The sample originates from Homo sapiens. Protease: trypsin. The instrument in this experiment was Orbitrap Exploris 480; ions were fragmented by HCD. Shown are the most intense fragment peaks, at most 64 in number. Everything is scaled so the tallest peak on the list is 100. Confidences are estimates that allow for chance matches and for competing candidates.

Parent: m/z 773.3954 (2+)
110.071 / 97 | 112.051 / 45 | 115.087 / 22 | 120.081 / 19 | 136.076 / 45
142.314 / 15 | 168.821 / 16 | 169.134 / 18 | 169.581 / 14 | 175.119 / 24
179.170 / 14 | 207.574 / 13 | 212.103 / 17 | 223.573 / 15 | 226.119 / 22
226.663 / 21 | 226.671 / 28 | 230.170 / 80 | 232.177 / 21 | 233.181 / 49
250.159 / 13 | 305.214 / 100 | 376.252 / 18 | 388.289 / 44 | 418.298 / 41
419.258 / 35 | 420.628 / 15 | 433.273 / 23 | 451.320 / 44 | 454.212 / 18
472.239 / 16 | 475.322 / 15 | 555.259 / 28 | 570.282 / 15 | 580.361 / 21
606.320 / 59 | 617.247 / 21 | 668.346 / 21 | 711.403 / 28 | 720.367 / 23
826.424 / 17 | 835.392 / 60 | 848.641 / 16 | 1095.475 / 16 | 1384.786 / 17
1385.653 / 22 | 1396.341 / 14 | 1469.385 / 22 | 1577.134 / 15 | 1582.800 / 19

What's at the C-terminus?
Lysine, i.e. K.

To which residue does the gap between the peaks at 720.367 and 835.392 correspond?
Delta = 115.025; match: aspartate (D) (residue mass 115.027).

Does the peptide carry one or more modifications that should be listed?
Yes, it bears a TMTpro tag on the N-terminus and a TMTpro tag on K7.

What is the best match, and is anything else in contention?
[TMTpro]-NWDDMEK[TMTpro]
Certainty: almost certain
Next best: none in contention

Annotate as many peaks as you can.
451.320 is y(1)+; 580.361 is y(2)+; 711.403 is y(3)+; 826.424 is y(4)+; 419.258 is b(1)+; 720.367 is b(3)+; 835.392 is b(4)+; 1095.475 is b(6)+; 305.214 is cleaved tag

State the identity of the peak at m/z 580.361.
m/z 580.361 is y(2)+: the last 2 residues (EK), charge 1+.